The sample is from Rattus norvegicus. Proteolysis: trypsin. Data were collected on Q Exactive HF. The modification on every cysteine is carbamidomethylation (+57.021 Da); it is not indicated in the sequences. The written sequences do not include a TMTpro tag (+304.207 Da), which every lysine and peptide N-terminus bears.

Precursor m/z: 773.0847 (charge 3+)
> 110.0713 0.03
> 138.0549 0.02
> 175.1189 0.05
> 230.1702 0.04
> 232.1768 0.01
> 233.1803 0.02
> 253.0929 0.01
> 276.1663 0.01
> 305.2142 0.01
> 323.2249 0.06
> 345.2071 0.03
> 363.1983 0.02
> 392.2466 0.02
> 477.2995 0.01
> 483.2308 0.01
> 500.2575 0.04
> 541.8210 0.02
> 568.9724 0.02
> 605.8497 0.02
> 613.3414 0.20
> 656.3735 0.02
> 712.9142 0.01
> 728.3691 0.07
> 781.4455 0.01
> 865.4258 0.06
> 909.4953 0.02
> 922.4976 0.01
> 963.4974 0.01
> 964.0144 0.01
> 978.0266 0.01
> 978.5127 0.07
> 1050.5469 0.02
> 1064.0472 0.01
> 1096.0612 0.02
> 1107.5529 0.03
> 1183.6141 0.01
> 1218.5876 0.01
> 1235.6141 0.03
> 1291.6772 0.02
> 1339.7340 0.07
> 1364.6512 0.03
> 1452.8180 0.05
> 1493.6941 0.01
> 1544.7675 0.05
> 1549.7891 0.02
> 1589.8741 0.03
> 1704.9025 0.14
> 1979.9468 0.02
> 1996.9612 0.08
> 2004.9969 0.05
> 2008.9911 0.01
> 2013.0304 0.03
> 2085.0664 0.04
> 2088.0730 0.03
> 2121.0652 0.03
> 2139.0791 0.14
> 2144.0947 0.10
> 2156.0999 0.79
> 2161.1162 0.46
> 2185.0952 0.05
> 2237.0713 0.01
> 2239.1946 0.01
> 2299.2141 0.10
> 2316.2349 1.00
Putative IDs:
- SKEEQELHDIHSTR | 99%
Mods: only the fixed ones
Formula: C86[13C]14H163N25[15N]4O33
Calculated monoisotopic mass: 2316.2319 Da
Intensity explained: 25%
Bonds covered: 13 of 13
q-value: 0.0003
From protein: Neuronal membrane glycoprotein M6-a (Gpm6a, Q812E9)
Organism: Rattus norvegicus
Measured neutral mass: 2316.232 Da
Labelled peaks:
y5 613.34
b9 1704.90
b6 1339.73
y6 728.37
y8 978.51
y7 865.43
b7 1452.82
y1 175.12
y4 500.26
b8 1589.87
y10 1235.61
y9 1107.55
Imm-H 110.07
y11 1364.65
b4²⁺ 541.82
y3 363.20
b5²⁺ 605.85
b1 392.25
b10²⁺ 909.50
y12 1493.69
y2 276.17
cleaved tag 305.21
y4-NH3 483.23
b3²⁺ 477.30
y13²⁺ 963.50
y10-NH3 1218.59
b11²⁺ 978.03